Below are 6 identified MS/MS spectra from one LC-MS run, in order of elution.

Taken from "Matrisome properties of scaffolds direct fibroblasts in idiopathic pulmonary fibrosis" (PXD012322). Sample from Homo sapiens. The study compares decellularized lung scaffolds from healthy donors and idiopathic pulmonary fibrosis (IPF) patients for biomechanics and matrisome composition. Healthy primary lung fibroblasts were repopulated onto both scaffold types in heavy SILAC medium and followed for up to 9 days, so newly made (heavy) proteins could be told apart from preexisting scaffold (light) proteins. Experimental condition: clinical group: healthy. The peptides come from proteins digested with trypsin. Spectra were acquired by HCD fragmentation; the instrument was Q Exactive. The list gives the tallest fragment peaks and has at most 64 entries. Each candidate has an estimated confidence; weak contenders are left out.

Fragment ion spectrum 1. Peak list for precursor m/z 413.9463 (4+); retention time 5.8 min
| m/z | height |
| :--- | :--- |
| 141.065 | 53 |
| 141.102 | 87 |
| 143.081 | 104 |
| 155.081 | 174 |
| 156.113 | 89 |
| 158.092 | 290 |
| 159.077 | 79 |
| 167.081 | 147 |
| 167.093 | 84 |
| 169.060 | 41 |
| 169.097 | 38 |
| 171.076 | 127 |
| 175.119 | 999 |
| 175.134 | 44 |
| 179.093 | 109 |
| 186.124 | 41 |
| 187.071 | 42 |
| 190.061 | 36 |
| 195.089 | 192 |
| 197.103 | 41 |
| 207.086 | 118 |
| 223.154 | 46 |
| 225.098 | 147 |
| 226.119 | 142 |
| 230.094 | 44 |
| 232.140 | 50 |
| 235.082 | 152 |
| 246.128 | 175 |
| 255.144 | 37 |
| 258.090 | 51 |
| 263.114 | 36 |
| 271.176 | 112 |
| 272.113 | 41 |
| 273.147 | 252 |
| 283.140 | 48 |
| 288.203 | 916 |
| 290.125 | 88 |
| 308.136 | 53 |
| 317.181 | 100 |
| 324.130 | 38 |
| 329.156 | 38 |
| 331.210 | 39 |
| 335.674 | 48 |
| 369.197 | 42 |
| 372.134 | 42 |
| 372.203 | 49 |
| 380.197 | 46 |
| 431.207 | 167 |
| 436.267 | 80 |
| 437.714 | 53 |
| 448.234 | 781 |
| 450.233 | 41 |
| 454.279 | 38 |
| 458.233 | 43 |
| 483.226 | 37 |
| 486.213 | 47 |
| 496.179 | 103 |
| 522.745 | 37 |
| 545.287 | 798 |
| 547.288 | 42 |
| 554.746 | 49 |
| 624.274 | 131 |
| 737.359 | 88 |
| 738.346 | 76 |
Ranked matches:
#1 M[Oxidation]SHIKGHEGDPC[Carbamidomethyl]LR [probable, 85%]
Mass error: +0.1 ppm
From protein: Dickkopf-related protein 2 (DKK2, Q9UBU2)
Observed mass: 1651.756 Da
Order not shown by the fragments: M1-H3, I4-G6, H7-D10
Peak identities: 158.092 y1-NH3+ | 159.077 int EG-CO | 167.093 int GH-CO | 169.060 int EG-H2O | 171.076 b2-CH4SO+ | 175.119 y1+ | 186.124 int KG | 187.071 int EG | 195.089 int GH | 197.103 int SH-CO | 207.086 int SH-H2O | 225.098 int SH | 230.094 int PC[Carbamidomethyl]-CO | 258.090 int PC[Carbamidomethyl] | 271.176 y2-NH3+ | 273.147 y4++ | 288.203 y2+ | 308.136 b3-CH4SO+ | 324.130 int GHE | 335.674 b6++ | 372.134 b3+ | 431.207 y3-NH3+ | 436.267 int HIKG | 448.234 y3+ | 545.287 y4+ | 554.746 b10++

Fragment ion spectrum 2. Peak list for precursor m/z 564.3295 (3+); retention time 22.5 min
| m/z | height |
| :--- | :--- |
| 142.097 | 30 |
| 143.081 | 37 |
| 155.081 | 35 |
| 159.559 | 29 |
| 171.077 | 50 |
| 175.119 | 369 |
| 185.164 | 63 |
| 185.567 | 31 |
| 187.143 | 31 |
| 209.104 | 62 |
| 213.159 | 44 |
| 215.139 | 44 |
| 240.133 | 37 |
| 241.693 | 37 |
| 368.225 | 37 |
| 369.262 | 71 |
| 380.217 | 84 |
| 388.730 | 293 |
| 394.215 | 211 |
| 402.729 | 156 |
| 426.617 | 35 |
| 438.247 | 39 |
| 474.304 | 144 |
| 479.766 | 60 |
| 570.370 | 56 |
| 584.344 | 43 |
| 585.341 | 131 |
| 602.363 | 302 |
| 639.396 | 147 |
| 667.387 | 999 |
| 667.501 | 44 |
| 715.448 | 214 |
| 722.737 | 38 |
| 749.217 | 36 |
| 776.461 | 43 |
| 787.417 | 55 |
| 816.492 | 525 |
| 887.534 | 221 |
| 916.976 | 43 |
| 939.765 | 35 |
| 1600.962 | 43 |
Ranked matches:
#1 IVRPSNHATIQSIVR [secure, 99%]
Mass error: +1.7 ppm
From protein: Growth/differentiation factor 10 (GDF10, P55107)
Observed mass: 1689.967 Da
Order not shown by the fragments: I1-V2, P4-N6, S12-V14
Peak identities: 175.119 y1+ | 185.164 a2+ | 187.143 int TI-CO | 209.104 int HA | 213.159 b2+ | 215.139 int TI | 369.262 b3+ | 394.215 b7-NH3++ | 402.729 b7++ | 438.247 b8++ | 474.304 y4+ | 479.766 b9-H2O++ | 585.341 y5-NH3+ | 602.363 y5+ | 639.396 a6+ | 667.387 b6+ | 715.448 y6+ | 787.417 b7-NH3+ | 816.492 y7+ | 887.534 y8+

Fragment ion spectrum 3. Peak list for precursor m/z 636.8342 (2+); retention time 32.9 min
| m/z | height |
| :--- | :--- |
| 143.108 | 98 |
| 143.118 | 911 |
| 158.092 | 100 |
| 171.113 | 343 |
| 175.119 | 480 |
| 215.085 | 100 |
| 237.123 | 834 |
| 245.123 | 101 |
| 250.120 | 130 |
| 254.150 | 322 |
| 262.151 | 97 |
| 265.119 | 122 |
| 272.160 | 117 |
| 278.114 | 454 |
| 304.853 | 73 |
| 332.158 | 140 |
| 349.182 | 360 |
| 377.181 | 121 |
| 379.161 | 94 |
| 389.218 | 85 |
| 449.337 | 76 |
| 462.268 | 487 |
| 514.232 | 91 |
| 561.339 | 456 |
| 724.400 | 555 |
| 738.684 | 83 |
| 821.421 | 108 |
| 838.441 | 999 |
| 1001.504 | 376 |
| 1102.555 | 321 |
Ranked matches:
#1 GITYNYVISSR [secure, 99%]
Mass error: +2.2 ppm
From protein: Deoxyribonuclease gamma (DNASE1L3, Q13609)
Observed mass: 1271.654 Da
Order not shown by the fragments: G1-I2
Peak identities: 143.118 a2+ | 158.092 y1-NH3+ | 171.113 b2+ | 175.119 y1+ | 237.123 int TY-CO | 245.123 y2-NH3+ | 250.120 int YN-CO | 254.150 b3-H2O+ | 262.151 y2+ | 265.119 int TY | 272.160 b3+ | 278.114 int YN | 332.158 y3-NH3+ | 349.182 y3+ | 377.181 int NYV | 379.161 int TYN | 462.268 y4+ | 561.339 y5+ | 724.400 y6+ | 821.421 y7-NH3+ | 838.441 y7+ | 1001.504 y8+ | 1102.555 y9+

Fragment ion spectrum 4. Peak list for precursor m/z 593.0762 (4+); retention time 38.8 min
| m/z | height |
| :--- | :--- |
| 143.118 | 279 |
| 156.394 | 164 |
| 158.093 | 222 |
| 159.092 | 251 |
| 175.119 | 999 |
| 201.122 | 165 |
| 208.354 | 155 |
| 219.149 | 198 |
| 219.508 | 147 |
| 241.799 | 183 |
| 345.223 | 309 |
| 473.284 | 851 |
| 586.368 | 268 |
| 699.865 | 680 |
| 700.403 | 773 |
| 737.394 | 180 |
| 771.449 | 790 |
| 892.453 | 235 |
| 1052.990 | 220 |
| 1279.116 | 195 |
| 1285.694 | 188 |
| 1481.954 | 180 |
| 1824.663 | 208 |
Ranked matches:
#1 LGRLEGVC[Carbamidomethyl]ERLDTVAGGLQGLR [probable, 90%]
Mass error: +4.7 ppm
From protein: EMILIN-1 (EMILIN1, Q9Y6C2)
Observed mass: 2368.276 Da
Order not shown by the fragments: L1-D12, T13-V14, G20-L21
Peak identities: 143.118 a2+ | 158.093 y1-NH3+ | 175.119 y1+ | 201.122 int TV | 345.223 y3+ | 473.284 y4+ | 586.368 y5+ | 699.865 b12++ | 700.403 y7+ | 771.449 y8+ | 892.453 b17++

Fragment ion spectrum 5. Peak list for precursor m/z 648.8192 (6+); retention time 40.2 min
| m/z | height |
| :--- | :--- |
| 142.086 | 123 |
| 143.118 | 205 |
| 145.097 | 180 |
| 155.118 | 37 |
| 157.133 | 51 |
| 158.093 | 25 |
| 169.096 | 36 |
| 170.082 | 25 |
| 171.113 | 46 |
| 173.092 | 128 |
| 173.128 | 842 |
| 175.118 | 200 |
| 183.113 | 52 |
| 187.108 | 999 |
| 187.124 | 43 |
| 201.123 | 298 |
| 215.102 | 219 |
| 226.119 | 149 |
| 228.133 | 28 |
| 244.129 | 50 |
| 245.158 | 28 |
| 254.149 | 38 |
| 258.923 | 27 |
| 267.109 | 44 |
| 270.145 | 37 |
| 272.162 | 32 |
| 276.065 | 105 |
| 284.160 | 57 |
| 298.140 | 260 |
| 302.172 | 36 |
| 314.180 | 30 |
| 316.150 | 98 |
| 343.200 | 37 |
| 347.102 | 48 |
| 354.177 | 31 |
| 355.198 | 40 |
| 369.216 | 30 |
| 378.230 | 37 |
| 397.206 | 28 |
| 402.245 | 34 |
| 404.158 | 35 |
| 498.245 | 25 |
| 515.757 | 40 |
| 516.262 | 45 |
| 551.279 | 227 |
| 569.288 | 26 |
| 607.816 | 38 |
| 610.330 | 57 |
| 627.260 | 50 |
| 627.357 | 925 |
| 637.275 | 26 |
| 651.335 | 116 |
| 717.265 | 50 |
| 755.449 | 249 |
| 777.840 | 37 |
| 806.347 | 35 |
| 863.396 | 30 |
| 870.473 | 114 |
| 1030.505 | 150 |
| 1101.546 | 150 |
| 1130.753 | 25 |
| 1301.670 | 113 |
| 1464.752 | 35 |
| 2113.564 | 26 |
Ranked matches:
#1 DVTVTAIGIGDMFHEKHESENLYSIAC[Carbamidomethyl]DKPQQVR [probable, 90%]
Mass error: +2.5 ppm
From protein: Collagen alpha-2(VI) chain (COL6A2, P12110)
Observed mass: 3886.872 Da
Order not shown by the fragments: D1-V2, V4-T5, A6-Y23, P30-Q31, Q32-V33
Peak identities: 143.118 int IG-CO | 145.097 int TA-CO | 158.093 y1-NH3+ | 171.113 int IG | 173.092 int TA | 173.128 int VT-CO | 175.118 y1+ | 183.113 int VT-H2O | 187.108 a2+ | 201.123 int VT | 215.102 b2+ | 226.119 int PQ | 228.133 int NL | 244.129 int DK | 254.149 int VTA-H2O | 267.109 int HE | 272.162 int VTA | 276.065 int C[Carbamidomethyl]D | 284.160 int TVT-H2O | 298.140 b3-H2O+ | 302.172 int TVT | 314.180 y5++ | 316.150 b3+ | 343.200 int TAIG | 347.102 int AC[Carbamidomethyl]D | 354.177 int PQQ | 378.230 y6++ | 397.206 b4-H2O+ | 402.245 y3+ | 404.158 int C[Carbamidomethyl]DK | 515.757 y8++ | 516.262 b5+ | 551.279 y9++ | 569.288 b6-H2O+ | 607.816 y10++ | 610.330 y5-NH3+ | 627.357 y5+ | 651.335 y11++ | 755.449 y6+ | 870.473 y7+ | 1030.505 y8+ | 1101.546 y9+ | 1301.670 y11+

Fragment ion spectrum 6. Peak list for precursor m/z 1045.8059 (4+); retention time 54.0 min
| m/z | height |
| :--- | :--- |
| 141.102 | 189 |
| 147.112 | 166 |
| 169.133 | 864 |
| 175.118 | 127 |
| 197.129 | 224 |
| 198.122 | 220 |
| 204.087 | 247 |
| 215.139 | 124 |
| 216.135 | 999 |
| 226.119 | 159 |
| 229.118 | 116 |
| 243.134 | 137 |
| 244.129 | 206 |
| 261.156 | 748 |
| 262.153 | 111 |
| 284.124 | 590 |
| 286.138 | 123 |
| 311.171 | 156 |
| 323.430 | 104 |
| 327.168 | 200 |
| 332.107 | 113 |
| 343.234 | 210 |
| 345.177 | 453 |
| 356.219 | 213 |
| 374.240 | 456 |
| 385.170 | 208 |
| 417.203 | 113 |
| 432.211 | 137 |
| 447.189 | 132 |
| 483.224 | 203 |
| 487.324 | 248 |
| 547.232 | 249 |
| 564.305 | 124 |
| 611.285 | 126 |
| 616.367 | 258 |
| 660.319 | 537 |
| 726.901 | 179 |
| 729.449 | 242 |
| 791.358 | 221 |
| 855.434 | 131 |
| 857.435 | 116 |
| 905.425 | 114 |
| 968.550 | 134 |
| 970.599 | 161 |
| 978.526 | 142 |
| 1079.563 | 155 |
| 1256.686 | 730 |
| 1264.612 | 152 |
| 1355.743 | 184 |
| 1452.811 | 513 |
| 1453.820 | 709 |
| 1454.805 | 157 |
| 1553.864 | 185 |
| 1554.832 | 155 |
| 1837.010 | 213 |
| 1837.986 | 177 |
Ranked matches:
#1 SKESDIMTTNGVIHVVDKLLYPADTPVGNDQLLEILNK [probable, 90%]
Mass error: +4.1 ppm
From protein: Periostin (POSTN, Q15063)
Observed mass: 4179.194 Da
Order not shown by the fragments: S1-K2, T8-D24, G28-D30, Q31-L32
Peak identities: 147.112 y1+ | 169.133 int PV-CO | 197.129 int PV | 198.122 b2-H2O+ | 215.139 int LE-CO | 216.135 b2+ | 229.118 int DI | 243.134 int LE | 244.129 y2-NH3+ | 261.156 y2+ | 284.124 int PAD | 327.168 b3-H2O+ | 332.107 int ESD | 345.177 b3+ | 356.219 y6-H2O++ | 374.240 y3+ | 385.170 int PADT | 432.211 b4+ | 447.189 int SDIM | 487.324 y4+ | 547.232 b5+ | 616.367 y5+ | 660.319 b6+ | 726.901 y13++ | 729.449 y6+ | 791.358 b7+ | 905.425 b17-NH3++ | 970.599 y8+ | 1256.686 y11+ | 1355.743 y12+ | 1452.811 y13+ | 1453.820 y13+ iso1 | 1553.864 y14+